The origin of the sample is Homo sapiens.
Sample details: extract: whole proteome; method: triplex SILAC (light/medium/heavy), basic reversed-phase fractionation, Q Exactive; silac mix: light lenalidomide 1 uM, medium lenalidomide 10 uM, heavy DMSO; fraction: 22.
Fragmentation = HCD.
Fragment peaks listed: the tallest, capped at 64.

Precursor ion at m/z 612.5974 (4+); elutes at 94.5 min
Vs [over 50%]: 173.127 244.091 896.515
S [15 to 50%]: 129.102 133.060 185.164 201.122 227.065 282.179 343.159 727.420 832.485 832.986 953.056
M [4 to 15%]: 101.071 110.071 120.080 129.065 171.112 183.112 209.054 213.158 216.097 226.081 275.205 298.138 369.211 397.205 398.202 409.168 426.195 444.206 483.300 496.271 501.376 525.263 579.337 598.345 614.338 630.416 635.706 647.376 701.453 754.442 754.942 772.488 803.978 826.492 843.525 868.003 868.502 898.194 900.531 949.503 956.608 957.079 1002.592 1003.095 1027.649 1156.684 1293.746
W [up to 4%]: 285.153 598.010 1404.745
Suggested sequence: DQVTVIGAGVTLHEALAAAELLKK (confidence 0.99)
Modified residues: none
Molecular formula: C109H187N29O34
Calculated mass: 2446.3795 Da
Bonds covered: 19 of 23
Protein: Transketolase (TKT, P29401)
Organism: Homo sapiens
Observed mass: 2446.360 Da
Peak identities: b2 (244.091), y18++ (896.515), int VT-CO (173.127), int VT (201.122), y19++ (953.056), y16++ 13C (832.986), b2-NH3 (227.065), y1-H2O (129.102), y16++ (832.485), int VI-CO (185.164), b3 (343.159), b4-H2O (426.195), y17++ 13C (868.502), y14++ 13C (754.942), y14++ (754.442), b5-H2O (525.263), y17++ (868.003), int VT-H2O (183.112), y8-NH3 (826.492), y12++ (647.376), b2-H2O (226.081), y8 (843.525), y7 (772.488), y2 (275.205), y19+++ (635.706), int GA (129.065), y11 (1156.684), int IG (171.112), b4 (444.206), y10 (1027.649), a2 (216.097), y20++ 13C (1003.095), imm. Q (101.071), y12 (1293.746), y5 (630.416), y6 (701.453), y18+++ 13C (598.345), y4 (501.376), y9 (956.608), int VI (213.158), y20++ (1002.592), y15++ (803.978), imm. H (110.071), y18+++ (598.010), int GAGV (285.153)